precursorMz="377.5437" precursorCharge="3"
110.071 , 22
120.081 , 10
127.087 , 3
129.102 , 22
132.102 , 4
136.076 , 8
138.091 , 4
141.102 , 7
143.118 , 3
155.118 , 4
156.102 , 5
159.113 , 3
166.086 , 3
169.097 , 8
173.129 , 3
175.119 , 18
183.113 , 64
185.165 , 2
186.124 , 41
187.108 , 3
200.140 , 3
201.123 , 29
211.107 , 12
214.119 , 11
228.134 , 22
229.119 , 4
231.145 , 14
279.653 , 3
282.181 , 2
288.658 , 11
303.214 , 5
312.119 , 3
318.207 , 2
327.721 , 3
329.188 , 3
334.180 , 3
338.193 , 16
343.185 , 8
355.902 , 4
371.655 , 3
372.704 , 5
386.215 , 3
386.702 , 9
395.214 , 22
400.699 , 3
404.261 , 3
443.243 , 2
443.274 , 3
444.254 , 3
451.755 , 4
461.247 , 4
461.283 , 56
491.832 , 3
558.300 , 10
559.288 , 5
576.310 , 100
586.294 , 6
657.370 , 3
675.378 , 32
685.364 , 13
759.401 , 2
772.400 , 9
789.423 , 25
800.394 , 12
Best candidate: EVINVDGTKR, 99%
Modified residues: none; Theoretical neutral mass: 1129.6091 Da; Error: +0.1 ppm; Share of listed intensity explained: 65%; From protein: Low-density lipoprotein receptor-related protein 5 (LRP5, O75197); Neutral mass: 1129.609 Da
Marked peaks: y1 +R (175.119); y2 +K (303.214); y3 +T (404.261); y4 +G (461.283); y4(2+) (231.145); y5 +D (576.310); y5(2+) (288.658); y6 +V (675.378); y6(2+) (338.193); y7 +N (789.423); y7(2+) (395.214); y8(2+) +I (451.755); b2 +EV (229.119); y4-H2O (443.274); y4-NH3 (444.254); y5-H2O (558.300); y5-NH3 (559.288); y5-H2O(2+) (279.653); y6-H2O (657.370); y6-H2O(2+) (329.188); y7-NH3 (772.400); y7-NH3(2+) (386.702); y8-NH3(2+) (443.243); b2-H2O (211.107); a2 (201.123); NV-CO internal (186.124); IN-CO internal (200.140); NV internal (214.119); IN internal (228.134)

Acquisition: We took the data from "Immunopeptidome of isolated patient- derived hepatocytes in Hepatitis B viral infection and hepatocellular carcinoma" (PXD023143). The sample material stems from Homo sapiens. Recorded for this sample: extract: HLA-I bound peptides (immunoprecipitation). The peptides were analyzed without enzymatic digestion. Fragmentation was carried out by HCD, with Orbitrap Fusion Lumos as the instrument.